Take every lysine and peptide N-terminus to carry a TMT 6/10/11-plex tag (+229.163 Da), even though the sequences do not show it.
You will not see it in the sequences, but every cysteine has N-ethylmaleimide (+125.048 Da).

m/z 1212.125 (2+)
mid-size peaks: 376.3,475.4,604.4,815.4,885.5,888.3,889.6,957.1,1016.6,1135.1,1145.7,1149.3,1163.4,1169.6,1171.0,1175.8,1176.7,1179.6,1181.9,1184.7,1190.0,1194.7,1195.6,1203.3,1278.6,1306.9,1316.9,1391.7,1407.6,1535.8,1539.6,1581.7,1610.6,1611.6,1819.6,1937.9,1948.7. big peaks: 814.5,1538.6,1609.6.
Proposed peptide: AANE[Dehydrated]AGYFNEEMAPIEVK
How sure: 0.80
Measured neutral mass: 2422.235 Da
Peak annotations: {"376.3": "y1", "475.4": "y2", "604.4": "y3", "814.5": "y5", "815.4": "y5 M+1", "885.5": "y6", "888.3": "b7", "1016.6": "y7", "1145.7": "y8", "1149.3": "b9", "1203.3": "precursor-H2O++", "1278.6": "b10", "1407.6": "b11", "1535.8": "y11", "1538.6": "b12", "1539.6": "b12 M+1", "1581.7": "a13", "1609.6": "b13", "1610.6": "b13 M+1", "1819.6": "b15", "1937.9": "y15", "1948.7": "b16"}

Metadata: Source organism: Mus musculus. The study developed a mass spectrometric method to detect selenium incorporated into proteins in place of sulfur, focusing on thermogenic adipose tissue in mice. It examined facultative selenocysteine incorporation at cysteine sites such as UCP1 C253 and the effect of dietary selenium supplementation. The peptides come from proteins digested with trypsin. Fragmentation: CID; instrument: LTQ Orbitrap Velos. MS2 resolution: low (0.5 m/z tolerance).